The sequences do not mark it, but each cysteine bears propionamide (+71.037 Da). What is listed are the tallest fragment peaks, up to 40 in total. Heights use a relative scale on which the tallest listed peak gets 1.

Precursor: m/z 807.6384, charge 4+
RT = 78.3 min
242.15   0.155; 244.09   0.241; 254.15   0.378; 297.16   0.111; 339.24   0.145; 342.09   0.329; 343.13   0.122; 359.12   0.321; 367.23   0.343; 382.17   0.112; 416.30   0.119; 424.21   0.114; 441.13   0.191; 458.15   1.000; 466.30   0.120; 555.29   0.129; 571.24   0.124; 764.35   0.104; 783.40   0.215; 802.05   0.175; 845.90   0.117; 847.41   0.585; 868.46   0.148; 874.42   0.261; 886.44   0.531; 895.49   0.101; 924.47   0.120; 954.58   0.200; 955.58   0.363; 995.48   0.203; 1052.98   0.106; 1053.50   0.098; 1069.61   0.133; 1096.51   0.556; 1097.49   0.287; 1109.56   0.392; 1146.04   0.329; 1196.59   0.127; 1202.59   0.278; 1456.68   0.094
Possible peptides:
#1 (ac)-GDQDLPGVLVSDLEGPHGICEDHAEDLKR (prob. 0.90)
Modified residues: acetylation on the N-terminus; Molecular formula: C136H215N39O50S; Neutral mass: 3226.524 Da
Interpreted peaks:
242.15   0.155 <?>; 244.09   0.241 <int. DQ>; 254.15   0.378 <int. PGV>; 297.16   0.111 <?>; 339.24   0.145 <?>; 342.09   0.329 <?>; 343.13   0.122 <b3>; 359.12   0.321 <int. DQD>; 367.23   0.343 <int. LPGV>; 382.17   0.112 <?>; 416.30   0.119 <y3>; 424.21   0.114 <?>; 441.13   0.191 <b4-NH3>; 458.15   1.000 <b4>; 466.30   0.120 <int. PGVLV>; 555.29   0.129 <?>; 571.24   0.124 <b5>; 764.35   0.104 <?>; 783.40   0.215 <?>; 802.05   0.175 <y21+++>; 845.90   0.117 <y14++>; 847.41   0.585 <?>; 868.46   0.148 <y7>; 874.42   0.261 <y15++>; 886.44   0.531 <b17++>; 895.49   0.101 <?>; 924.47   0.120 <?>; 954.58   0.200 <?>; 955.58   0.363 <?>; 995.48   0.203 <y17++>; 1052.98   0.106 <y18++>; 1053.50   0.098 <?>; 1069.61   0.133 <?>; 1096.51   0.556 <y19++>; 1097.49   0.287 <?>; 1109.56   0.392 <?>; 1146.04   0.329 <y20++>; 1196.59   0.127 <?>; 1202.59   0.278 <y21++>; 1456.68   0.094 <y12>

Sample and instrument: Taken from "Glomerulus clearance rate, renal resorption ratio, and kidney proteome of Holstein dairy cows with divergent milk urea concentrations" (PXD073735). Source species: Bos taurus. The enzyme used for digestion was trypsin. Recorded on Q Exactive HF.